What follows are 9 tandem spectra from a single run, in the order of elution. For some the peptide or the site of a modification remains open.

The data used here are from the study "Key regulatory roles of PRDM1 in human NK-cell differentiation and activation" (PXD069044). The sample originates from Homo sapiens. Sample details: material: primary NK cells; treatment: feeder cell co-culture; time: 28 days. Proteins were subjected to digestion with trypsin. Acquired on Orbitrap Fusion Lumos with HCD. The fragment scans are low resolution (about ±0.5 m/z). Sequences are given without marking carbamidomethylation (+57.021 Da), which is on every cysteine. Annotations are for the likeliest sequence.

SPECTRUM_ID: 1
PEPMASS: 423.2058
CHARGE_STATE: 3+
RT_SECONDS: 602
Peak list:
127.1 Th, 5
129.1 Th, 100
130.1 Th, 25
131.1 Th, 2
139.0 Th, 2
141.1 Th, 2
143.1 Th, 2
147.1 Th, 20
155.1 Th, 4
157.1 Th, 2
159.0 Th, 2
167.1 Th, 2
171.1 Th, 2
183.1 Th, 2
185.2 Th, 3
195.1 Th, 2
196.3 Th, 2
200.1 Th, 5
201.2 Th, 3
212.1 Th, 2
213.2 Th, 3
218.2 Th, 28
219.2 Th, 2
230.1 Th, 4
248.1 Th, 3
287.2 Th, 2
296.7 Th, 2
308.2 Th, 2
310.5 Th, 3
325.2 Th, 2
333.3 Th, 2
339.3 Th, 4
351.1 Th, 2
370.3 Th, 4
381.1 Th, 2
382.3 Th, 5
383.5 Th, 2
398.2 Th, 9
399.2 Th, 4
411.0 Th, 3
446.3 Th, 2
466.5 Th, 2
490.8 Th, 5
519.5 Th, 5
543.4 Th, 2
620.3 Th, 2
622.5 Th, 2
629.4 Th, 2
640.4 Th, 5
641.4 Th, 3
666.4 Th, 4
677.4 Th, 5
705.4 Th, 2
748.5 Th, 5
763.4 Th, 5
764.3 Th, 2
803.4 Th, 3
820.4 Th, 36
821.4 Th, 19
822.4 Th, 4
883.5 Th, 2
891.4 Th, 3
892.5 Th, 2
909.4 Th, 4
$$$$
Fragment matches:
y1 +K: 147.1
y5: 620.3
y6 +G: 677.4
y6++: 339.3
y1-H2O: 129.1
Leading candidate: (ac)-SVM(ox)QSGTQMIK
Probability correct: 99%

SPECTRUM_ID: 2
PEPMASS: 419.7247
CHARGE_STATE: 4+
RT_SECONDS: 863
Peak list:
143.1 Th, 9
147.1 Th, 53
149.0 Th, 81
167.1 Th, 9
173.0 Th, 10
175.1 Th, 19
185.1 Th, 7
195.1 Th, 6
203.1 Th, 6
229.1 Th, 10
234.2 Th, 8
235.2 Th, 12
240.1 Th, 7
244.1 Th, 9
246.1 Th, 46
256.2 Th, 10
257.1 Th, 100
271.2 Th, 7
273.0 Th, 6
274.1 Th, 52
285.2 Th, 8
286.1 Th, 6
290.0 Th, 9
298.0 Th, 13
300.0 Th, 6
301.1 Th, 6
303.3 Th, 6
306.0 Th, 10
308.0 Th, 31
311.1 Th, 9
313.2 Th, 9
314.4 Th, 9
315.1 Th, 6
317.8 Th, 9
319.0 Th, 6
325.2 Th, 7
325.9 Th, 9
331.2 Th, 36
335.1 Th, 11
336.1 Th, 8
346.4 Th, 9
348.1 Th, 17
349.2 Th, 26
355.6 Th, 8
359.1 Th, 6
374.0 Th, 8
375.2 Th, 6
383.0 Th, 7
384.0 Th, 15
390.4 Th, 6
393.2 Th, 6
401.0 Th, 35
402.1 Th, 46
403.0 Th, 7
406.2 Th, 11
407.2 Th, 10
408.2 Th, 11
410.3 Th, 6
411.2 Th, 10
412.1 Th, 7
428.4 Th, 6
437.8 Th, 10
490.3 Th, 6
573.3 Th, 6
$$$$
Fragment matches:
y1 +K: 147.1
y2 +S: 234.2
y3 +N: 348.1
b5: 402.1
a2 or b4++: 173.0
b5 iso1: 403.0
Leading candidate: SLGSGPPLRTAQYNSK
Probability correct: 99%

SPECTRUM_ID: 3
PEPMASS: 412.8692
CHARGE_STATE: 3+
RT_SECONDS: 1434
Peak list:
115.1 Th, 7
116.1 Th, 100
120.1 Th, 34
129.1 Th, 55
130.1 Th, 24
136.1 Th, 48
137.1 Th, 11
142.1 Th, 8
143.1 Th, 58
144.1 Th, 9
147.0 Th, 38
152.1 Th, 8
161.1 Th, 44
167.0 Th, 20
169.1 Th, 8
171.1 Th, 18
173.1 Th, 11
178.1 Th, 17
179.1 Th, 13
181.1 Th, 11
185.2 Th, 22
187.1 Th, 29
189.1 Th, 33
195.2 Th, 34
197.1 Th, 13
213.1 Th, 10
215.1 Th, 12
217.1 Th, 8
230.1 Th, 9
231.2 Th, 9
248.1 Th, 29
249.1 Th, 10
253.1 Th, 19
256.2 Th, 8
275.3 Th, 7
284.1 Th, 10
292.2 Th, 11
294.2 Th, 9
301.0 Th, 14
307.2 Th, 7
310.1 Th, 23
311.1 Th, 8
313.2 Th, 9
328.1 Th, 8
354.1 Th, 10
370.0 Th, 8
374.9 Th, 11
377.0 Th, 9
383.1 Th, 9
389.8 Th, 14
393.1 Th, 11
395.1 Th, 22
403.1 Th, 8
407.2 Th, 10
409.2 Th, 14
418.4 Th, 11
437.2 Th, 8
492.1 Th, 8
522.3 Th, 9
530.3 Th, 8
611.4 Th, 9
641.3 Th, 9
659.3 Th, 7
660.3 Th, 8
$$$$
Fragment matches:
y1 +K: 147.0
y3++ +GV: 152.1
y6++ +QM(ox)E: 354.1
y7++ +A: 389.8
b2 +DV: 215.1
b5 +FPA: 530.3
b7++ +QM(ox): 403.1
y1-H2O: 129.1
b2-H2O: 197.1
a2: 187.1
imm. F: 120.1
Leading candidate: DVFPAQM(ox)EGVK
Probability correct: 98%

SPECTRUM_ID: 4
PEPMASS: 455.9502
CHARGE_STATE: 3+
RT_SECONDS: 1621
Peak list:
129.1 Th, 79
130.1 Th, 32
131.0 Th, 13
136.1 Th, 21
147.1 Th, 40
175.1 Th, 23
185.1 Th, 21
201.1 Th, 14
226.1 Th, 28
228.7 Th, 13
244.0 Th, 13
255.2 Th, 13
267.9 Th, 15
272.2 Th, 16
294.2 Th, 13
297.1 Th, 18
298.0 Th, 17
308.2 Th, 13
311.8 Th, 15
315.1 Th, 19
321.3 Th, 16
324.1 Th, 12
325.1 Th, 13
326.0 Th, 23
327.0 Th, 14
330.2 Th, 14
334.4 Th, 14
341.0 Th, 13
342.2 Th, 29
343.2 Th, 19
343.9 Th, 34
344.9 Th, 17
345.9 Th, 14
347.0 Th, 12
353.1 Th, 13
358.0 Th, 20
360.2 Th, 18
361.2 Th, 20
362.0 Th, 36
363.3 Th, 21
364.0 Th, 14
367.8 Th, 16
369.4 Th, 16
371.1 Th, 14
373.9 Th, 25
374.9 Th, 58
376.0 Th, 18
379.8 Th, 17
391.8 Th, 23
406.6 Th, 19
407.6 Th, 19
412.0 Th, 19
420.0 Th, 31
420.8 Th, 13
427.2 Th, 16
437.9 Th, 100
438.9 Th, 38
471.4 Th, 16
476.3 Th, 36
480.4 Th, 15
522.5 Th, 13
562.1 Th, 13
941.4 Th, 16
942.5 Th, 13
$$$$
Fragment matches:
y1 +K: 147.1
y2 +F: 294.2
b2 +KP: 226.1
b6++: 297.1
b7++ +R: 374.9
b9++ +PL: 480.4
y1-H2O: 129.1
y8++ or b9-H2O++: 471.4
y8 or b9-H2O: 941.4
Leading candidate: KPQAPARPLIFK
Probability correct: 99%

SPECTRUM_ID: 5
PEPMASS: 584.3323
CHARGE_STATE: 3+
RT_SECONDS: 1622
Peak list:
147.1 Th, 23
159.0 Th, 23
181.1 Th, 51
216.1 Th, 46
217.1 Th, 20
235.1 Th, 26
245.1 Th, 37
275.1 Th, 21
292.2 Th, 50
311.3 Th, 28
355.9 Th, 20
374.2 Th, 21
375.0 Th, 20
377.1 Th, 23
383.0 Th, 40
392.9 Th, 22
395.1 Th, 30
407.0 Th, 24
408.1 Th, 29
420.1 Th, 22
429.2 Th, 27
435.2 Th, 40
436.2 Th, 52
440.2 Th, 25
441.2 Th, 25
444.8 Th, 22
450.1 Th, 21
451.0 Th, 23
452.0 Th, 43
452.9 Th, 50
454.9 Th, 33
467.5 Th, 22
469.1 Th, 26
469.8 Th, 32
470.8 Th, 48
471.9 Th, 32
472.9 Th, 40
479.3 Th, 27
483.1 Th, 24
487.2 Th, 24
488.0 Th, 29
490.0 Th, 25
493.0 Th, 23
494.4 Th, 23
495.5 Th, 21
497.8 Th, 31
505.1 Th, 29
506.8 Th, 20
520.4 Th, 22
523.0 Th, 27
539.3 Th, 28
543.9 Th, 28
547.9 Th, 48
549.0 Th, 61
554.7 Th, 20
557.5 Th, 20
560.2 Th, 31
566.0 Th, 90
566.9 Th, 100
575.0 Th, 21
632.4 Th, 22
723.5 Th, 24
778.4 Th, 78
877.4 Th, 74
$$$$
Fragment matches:
y1 +K: 147.1
y3 +HV: 383.0
y7: 778.4
y9++ +SK: 497.8
y12++ +VGI: 632.4
b2 +TN: 216.1
b10++: 487.2
y4-NH3 or y14+++: 479.3
Leading candidate: TNTTAVGISKPANIHVK
Probability correct: 90%

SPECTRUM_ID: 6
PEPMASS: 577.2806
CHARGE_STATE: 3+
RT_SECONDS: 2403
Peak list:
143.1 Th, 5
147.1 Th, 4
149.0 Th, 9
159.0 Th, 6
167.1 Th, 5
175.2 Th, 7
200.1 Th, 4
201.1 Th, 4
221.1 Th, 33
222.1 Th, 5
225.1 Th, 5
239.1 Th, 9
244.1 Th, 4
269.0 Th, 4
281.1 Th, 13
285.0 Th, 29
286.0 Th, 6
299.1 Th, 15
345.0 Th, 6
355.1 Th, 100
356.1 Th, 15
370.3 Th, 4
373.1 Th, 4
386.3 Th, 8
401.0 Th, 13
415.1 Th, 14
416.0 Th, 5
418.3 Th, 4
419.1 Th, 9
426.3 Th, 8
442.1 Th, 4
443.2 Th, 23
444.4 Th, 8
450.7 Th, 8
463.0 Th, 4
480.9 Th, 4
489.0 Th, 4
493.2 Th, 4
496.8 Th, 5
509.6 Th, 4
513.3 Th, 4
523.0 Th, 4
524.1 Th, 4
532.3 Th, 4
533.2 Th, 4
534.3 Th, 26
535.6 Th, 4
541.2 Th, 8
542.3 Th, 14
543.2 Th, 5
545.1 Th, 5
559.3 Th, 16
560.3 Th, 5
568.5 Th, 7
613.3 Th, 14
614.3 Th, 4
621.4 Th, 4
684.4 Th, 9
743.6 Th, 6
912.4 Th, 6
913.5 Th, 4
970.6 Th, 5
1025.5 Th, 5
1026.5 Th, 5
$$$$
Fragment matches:
y1 +R: 175.2
y4 +PGG: 386.3
y5 +G: 443.2
y6 +V: 542.3
y7 +A: 613.3
y8 +A: 684.4
y11 +SAQ: 970.6
b12++: 559.3
b4-NH3 or b9-H2O++: 415.1
y5 iso1: 444.4
y6 iso1: 543.2
y7 iso1: 614.3
Leading candidate: MGENSGALSAQAAVGPGGR
Probability correct: 90%

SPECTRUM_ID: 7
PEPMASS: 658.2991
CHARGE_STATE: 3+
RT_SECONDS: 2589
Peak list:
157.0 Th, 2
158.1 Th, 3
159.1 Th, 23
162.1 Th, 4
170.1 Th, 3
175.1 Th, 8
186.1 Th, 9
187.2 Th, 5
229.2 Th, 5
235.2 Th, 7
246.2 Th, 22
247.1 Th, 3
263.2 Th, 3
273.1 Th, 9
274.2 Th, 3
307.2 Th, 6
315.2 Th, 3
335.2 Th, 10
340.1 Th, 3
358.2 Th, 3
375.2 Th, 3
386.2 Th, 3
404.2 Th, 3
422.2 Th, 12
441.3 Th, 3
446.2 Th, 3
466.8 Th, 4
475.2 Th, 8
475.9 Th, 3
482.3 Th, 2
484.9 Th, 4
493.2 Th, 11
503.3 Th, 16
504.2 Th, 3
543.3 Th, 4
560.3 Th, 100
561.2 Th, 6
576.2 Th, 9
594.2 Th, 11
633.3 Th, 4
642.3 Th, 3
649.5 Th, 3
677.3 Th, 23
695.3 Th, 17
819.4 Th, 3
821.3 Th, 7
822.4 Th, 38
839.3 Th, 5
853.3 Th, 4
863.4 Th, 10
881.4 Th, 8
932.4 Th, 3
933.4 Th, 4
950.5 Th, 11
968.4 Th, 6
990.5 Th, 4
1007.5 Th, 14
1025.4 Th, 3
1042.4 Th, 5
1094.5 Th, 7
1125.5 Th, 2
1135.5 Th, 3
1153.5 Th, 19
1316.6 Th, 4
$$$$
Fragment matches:
y1 +R: 175.1
y4 +PSS: 446.2
y5 +P: 543.3
y7++ +AT: 358.2
y15++: 695.3
b4++: 186.1
b14++: 594.2
Leading candidate: ESPGVGGGSGDEASAATPPSSR
Probability correct: 60%
Other candidates: VYGMERRDLWCTACR (prob. 5%)

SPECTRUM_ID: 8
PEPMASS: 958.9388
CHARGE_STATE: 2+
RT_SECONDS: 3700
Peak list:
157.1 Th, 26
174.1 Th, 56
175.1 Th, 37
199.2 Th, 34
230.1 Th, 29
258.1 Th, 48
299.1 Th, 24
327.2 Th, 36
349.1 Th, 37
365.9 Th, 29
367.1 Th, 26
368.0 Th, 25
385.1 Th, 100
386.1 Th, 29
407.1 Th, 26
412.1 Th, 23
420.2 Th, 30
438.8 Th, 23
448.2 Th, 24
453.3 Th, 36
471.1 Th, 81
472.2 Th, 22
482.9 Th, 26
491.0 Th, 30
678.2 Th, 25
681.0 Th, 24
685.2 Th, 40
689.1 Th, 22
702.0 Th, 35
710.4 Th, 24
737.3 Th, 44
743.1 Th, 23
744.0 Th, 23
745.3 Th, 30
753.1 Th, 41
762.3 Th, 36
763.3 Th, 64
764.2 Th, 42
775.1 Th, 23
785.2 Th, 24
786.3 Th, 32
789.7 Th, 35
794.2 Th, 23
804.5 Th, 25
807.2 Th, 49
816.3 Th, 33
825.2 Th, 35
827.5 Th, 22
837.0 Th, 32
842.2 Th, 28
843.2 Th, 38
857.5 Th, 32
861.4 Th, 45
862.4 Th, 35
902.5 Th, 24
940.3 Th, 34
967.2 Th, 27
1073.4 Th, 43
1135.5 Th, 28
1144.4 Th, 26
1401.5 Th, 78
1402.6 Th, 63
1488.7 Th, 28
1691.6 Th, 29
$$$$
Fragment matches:
y5: 685.2
y7 +GD: 857.5
y9 +ES: 1073.4
y10 +A: 1144.4
y12 +PC: 1401.5
y13 +S: 1488.7
y16++ +LDS: 902.5
y1-H2O: 157.1
b4-NH3: 412.1
a2: 199.2
y13++ or a7: 745.3
y12 iso1: 1402.6
Leading candidate: LLDSSPCAESGDALYYR
Probability correct: 90%

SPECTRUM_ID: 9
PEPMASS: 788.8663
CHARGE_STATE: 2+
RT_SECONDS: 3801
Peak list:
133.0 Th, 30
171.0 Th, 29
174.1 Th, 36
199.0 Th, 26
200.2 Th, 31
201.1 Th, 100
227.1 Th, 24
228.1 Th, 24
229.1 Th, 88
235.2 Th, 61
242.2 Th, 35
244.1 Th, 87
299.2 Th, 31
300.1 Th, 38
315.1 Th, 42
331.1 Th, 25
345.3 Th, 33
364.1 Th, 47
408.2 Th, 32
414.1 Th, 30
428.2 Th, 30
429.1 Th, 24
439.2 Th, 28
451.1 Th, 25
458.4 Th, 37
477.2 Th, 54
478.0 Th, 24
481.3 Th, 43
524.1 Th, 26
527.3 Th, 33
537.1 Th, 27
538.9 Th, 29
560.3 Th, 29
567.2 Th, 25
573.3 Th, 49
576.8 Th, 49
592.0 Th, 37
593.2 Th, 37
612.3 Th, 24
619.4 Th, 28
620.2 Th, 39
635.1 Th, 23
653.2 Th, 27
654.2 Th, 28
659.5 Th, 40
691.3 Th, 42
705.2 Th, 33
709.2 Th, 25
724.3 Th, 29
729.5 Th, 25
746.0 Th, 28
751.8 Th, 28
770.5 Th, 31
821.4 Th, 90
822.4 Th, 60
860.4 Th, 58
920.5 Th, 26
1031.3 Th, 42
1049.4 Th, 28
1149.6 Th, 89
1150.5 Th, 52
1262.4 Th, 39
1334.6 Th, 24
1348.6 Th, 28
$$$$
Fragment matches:
y5: 619.4
y7 +LQ: 860.4
y9 +CE: 1149.6
y10 +I: 1262.4
b2 +DQ: 244.1
b3 +A: 315.1
b4 +I: 428.2
b2-NH3: 227.1
a5: 560.3
y9 iso1: 1150.5
Leading candidate: DQAICELQEEVSR
Probability correct: 90%